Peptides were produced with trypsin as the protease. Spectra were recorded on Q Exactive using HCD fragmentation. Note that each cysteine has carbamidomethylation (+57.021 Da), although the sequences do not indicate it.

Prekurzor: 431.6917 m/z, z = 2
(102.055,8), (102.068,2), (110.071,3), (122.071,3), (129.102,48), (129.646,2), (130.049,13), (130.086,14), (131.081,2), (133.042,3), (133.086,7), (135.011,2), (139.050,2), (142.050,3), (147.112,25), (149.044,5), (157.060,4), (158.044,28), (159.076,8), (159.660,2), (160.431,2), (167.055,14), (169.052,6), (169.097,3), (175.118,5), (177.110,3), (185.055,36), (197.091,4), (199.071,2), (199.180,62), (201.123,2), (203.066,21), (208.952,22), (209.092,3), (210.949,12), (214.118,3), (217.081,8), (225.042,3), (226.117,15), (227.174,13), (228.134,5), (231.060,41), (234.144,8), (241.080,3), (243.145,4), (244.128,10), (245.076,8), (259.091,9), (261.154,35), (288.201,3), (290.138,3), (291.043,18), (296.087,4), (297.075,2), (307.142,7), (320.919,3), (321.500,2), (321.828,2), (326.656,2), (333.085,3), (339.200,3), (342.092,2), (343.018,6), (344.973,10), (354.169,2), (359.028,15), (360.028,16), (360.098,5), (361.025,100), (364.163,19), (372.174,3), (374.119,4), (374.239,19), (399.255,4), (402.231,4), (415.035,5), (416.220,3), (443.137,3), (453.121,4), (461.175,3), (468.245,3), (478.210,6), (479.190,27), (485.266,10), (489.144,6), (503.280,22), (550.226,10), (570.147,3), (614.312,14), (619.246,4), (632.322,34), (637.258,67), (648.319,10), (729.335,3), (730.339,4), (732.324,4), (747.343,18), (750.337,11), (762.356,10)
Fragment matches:
* 147.112 = y1
* 261.154 = y2
* 374.239 = y3
* 503.280 = y4
* 245.076 = b2
* 360.098 = b3
* 489.144 = b4
* 129.102 = y1-H2O
* 130.086 = y1-NH3
* 243.145 = y2-H2O
* 244.128 = y2-NH3
* 485.266 = y4-H2O
* 342.092 = b3-H2O
* 102.055 = a1
* 217.081 = a2
Best hit: EDDELNK (confident)
Modified residues: none
Formula: C34H55N9O17
Theoretical neutral mass: 861.3716 Da
Mass error: -3.2 ppm
Intensity explained: 21%
Backbone bonds with an ion: 5 of 6
Precursor neutral mass: 861.369 Da